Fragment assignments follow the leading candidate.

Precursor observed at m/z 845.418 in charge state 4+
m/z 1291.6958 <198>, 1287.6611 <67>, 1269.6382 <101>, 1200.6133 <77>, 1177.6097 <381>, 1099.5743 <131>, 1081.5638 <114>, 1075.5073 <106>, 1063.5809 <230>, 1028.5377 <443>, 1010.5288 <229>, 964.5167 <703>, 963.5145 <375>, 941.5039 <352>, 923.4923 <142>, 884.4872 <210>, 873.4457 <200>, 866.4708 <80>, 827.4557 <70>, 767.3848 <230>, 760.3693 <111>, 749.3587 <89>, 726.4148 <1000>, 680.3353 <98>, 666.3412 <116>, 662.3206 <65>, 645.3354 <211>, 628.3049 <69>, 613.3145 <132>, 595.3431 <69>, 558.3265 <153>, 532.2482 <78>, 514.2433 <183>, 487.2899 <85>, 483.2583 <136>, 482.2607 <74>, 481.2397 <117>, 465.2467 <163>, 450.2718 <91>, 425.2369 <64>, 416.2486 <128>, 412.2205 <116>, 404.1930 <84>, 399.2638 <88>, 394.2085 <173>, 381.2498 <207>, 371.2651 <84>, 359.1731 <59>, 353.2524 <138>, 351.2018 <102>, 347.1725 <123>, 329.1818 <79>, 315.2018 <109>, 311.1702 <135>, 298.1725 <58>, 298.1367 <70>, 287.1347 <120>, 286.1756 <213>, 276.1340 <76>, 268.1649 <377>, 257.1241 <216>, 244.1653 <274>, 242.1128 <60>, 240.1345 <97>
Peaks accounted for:
ion	m/z
internal-PAA	240.1345
y2	244.1653
b3	257.1241
internal-FQ	276.1340
internal-SQA	287.1347
y3-NH3	298.1725
internal-PAAA	311.1702
y3	315.2018
internal-ISQ	329.1818
internal-QAF	347.1725
b4	404.1930
internal-PAAAT	412.2205
y4	416.2486
internal-PAAATA	483.2583
y5	487.2899
b5-H2O	514.2433
b5	532.2482
y6	558.3265
b6-NH3	628.3049
b6	645.3354
y8	726.4148
b7	760.3693
y9	827.4557
y10-H2O	866.4708
b8	873.4457
y10	884.4872
y11-H2O	923.4923
y11	941.5039
y22++	964.5167
y12-H2O	1010.5288
y12	1028.5377
b10	1075.5073
y13-H2O	1081.5638
y13	1099.5743
y14	1200.6133
y15-H2O	1269.6382
y15	1287.6611
Sequences that fit: {"GQAFQIDISDMSASALGISQASTASGGTPAAATAPK": 0.99}
Bonds covered: 21 of 35 | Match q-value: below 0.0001 | From protein: Flagellin (BG04_3376, A0A0B6A9C8) | Protein's organism: Priestia megaterium | Precursor neutral mass: 3377.643 Da
Looks chimeric with: LATLIDVPVTTDVFGK (2+), giving b3 286.1756, y3 351.2018, y4 450.2718, y6 666.3412, y9 963.5145, y11 1177.6097

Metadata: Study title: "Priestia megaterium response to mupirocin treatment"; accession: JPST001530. The origin of the sample is Priestia megaterium NBRC 15308 = ATCC 14581. Recorded for this sample: strain: NBRC 15308 (ATCC 14581). Peptides were produced with trypsin as the protease. Data were collected on Q Exactive.